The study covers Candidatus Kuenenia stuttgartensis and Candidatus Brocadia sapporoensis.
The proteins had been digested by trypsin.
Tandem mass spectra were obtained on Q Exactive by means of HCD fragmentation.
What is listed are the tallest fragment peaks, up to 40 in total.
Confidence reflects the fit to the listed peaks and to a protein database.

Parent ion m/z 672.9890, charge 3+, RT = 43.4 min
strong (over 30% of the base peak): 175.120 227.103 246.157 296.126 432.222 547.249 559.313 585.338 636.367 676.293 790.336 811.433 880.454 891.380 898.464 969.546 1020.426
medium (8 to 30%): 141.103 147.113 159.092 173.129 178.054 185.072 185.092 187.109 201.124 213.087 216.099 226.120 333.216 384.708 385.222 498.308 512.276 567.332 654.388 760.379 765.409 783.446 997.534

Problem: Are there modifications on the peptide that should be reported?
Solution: Yes. To report: deamidation on N14.

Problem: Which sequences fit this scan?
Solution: RVEISPESVETNEN[Deamidated]GEAR 99%

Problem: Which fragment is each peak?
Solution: 173.129 int. IS-CO, 175.120 y1, 185.092 int. SP, 187.109 int. SV, 201.124 int. IS, 216.099 int. TN, 227.103 int. PE, 246.157 y2, 385.222 b3, 432.222 y4, 498.308 b4, 547.249 y5, 567.332 b5-H2O, 585.338 b5, 676.293 y6, 790.336 y7, 811.433 b7, 880.454 b8-H2O, 891.380 y8, 898.464 b8, 969.546 a9, 997.534 b9, 1020.426 y9

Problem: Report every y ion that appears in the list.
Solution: y1, y2, y4, y5, y6, y7, y8 and y9.

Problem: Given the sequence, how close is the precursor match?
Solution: The calculated m/z is 672.9871, so the error is +2.8 ppm.